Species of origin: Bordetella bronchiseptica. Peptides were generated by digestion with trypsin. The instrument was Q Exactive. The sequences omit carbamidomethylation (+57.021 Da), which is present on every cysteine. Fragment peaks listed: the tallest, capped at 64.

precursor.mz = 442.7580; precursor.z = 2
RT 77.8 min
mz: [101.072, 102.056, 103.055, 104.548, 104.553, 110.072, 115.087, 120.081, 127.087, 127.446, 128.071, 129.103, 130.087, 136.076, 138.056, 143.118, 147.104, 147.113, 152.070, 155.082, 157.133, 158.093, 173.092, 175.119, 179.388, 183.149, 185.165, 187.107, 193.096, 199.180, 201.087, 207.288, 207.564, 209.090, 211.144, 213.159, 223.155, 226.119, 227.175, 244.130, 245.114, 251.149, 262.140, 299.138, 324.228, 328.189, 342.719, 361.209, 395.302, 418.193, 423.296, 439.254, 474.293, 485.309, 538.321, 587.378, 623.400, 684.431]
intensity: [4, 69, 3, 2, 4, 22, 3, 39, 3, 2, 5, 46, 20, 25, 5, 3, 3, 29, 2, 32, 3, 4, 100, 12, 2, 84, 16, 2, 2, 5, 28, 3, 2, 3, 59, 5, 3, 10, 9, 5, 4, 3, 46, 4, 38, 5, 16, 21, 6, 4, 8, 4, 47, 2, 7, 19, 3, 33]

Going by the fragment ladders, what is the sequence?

The precursor m/z of 442.7580 at charge 2+ translates to a neutral mass of 883.501 Da.

Here is the y series, read from the C-terminus and starting from water plus a proton (19.018):
y1 147.113: +128.095 = K
y2 262.140: +115.027 = D
y3 361.209: +99.069 = V
y4 474.293: +113.084 = L/I
y5 587.378: +113.085 = L/I
y6 684.431: +97.053 = P
Taking the last y ion from MH+ leaves 200.08 = a gap that may be A + E (this step gives no order)

Partial sequence: [200.08 Da]PLLVDK. Read L as L or I.

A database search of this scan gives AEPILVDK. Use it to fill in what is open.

Gap 200.08 -> AE (200.080)
Whole peptide: calculated 883.501 Da, measured 883.501.

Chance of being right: 99%
Fragment ions: 102.056 = imm(E) | 129.103 = y1-H2O | 130.087 = y1-NH3 | 147.113 = y1 | 173.092 = a2 | 201.087 = b2 | 244.130 = y2-H2O | 245.114 = y2-NH3 | 262.140 = y2 | 324.228 = int PIL | 328.189 = int LVD | 342.719 = y6^2 | 361.209 = y3 | 423.296 = int PILV | 474.293 = y4 | 538.321 = int PILVD | 587.378 = y5 | 684.431 = y6